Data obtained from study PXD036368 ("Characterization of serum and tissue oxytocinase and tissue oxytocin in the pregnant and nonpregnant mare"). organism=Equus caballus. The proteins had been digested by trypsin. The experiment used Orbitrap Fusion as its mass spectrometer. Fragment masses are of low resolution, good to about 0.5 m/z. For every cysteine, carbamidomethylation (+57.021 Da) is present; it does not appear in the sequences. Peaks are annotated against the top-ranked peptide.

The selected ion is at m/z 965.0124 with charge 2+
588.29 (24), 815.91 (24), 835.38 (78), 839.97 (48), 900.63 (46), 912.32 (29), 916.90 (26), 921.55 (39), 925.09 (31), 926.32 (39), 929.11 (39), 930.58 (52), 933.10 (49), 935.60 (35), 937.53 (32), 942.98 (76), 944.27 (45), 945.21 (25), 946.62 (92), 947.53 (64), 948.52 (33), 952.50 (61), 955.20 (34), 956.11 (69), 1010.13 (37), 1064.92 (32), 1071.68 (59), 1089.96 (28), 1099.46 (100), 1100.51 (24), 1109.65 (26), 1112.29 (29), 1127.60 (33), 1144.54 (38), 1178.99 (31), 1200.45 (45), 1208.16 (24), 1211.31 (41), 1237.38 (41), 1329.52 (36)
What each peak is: y11 at 1099.46; y12 at 1200.45; y13 at 1329.52; b11 at 1127.60; b11-H2O at 1109.65; precursor-H2O²⁺ at 956.11; y11 13C at 1100.51
Hits: {"GSKVDIETPSLEGTLTGPK": 0.60}
Observed mass: 1928.010 Da